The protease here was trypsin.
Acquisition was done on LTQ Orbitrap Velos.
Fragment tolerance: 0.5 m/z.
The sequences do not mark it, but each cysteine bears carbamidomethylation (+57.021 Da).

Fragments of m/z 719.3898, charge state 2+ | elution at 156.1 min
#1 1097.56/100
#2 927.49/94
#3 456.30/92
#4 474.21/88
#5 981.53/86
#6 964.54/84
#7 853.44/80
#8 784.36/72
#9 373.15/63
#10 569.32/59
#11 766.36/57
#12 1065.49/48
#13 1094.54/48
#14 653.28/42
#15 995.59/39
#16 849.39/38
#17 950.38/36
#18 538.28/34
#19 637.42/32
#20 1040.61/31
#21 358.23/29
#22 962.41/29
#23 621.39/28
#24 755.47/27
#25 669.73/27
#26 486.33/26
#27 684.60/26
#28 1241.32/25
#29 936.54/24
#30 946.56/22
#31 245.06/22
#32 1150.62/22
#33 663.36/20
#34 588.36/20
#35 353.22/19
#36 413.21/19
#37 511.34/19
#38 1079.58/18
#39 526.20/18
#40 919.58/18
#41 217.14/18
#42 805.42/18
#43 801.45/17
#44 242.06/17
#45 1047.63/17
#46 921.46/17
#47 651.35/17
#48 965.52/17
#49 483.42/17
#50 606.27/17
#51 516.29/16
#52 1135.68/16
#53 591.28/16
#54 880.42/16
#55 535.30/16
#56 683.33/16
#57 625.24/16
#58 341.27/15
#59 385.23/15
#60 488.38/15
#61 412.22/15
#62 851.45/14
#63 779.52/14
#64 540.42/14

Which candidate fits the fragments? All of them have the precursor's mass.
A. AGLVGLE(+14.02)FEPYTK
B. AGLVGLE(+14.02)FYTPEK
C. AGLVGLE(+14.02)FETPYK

Candidate B, AGLVGLE(+14.02)FYTPEK. A count of matched b and y ions gives 9 for A, 13 for B and 9 for C.

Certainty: 0.90
Marked peaks:
242.06,b3
341.27,b4
373.15,y3
474.21,y4
511.34,b6
637.42,y5
784.36,y6
801.45,b8
927.49,y7
946.56,b9-H2O
964.54,b9
965.52,b9 isotope
1040.61,y8
1047.63,b10-H2O
1065.49,b10
1079.58,y9-H2O
1097.56,y9